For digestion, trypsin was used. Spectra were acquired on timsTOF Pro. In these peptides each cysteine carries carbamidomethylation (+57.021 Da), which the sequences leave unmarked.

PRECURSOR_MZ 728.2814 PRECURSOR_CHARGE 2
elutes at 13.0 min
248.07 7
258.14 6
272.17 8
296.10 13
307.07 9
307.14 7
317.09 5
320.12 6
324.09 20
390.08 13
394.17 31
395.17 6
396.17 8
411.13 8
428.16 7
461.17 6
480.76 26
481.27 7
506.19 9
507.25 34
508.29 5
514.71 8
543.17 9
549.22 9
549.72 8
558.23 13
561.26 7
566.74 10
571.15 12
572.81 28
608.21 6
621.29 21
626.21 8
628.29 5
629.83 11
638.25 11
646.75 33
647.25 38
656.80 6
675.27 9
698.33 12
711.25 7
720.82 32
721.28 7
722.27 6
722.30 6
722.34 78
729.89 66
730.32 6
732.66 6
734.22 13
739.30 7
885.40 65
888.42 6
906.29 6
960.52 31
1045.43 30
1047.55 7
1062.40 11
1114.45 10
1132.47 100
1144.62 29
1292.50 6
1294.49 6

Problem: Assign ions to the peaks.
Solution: 307.14 -> y_2+ +CK; 394.17 -> y_3+ +S; 507.25 -> y_4+ +L; 621.29 -> y_5+ +N; 722.34 -> y_6+ +T; 885.40 -> y_7+ +Y; 1045.43 -> y_8+ +C; 1132.47 -> y_9+ +S; 566.74 -> y_9++; 1292.50 -> y_10+ +C; 646.75 -> y_10++; 324.09 -> b_2+ +YC; 411.13 -> b_3+ +S; 571.15 -> b_4+ +C; 734.22 -> b_5+ +Y; 1062.40 -> b_8+ +TNL; 514.71 -> y_8-NH3++; 1114.45 -> y_9-H2O+; 558.23 -> y_9-NH3++; 638.25 -> y_10-NH3++; 296.10 -> a_2+; 543.17 -> a_4+; 248.07 -> internal CS; 647.25 -> y_10++ 13C

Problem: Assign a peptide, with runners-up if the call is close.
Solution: YCSCYTNLSCK
Confidence: very strong

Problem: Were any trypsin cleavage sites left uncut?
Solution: It has none.

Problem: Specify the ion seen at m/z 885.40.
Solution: mz=885.40; ion=y_7+; description=the last 7 residues (YTNLSCK), charge 1+